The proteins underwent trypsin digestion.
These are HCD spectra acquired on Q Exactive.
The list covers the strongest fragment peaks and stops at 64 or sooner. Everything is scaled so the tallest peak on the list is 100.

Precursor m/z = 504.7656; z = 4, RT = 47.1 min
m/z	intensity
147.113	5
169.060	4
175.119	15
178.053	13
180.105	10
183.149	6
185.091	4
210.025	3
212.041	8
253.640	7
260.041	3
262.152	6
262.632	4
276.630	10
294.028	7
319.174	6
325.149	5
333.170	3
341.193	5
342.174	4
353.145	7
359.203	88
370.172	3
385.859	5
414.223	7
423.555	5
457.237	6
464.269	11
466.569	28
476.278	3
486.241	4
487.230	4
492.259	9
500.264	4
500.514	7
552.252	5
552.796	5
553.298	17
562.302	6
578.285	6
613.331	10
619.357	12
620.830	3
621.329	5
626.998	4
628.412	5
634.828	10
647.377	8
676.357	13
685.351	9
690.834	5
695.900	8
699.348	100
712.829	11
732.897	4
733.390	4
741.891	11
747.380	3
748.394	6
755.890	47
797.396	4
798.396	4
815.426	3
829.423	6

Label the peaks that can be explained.
175.119 (y1), 262.152 (y2), 359.203 (y3), 180.105 (y3^2+), 253.640 (y4^2+), 619.357 (y5), 748.394 (y6), 676.357 (y11^2+), 732.897 (y12^2+), 626.998 (y15^3+), 552.252 (b4), 276.630 (b4^2+), 333.170 (b5^2+), 578.285 (b9^2+), 385.859 (b9^3+), 634.828 (b10^2+), 423.555 (b10^3+), 699.348 (b11^2+), 466.569 (b11^3+), 755.890 (b12^2+), 829.423 (b13^2+), 341.193 (y3-18), 342.174 (y3-17), 690.834 (b11-17^2+), 747.380 (b12-17^2+), 500.264 (precursor-18^4+), 500.514 (precursor-17^4+), 185.091 (int. PS), 562.302 (int. RYIE)

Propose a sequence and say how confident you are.
HREEIGNRYIEIFPSR
Est. probability: 99%

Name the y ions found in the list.
y1, y2, y3, y4, y5, y6, y11, y12 and y15.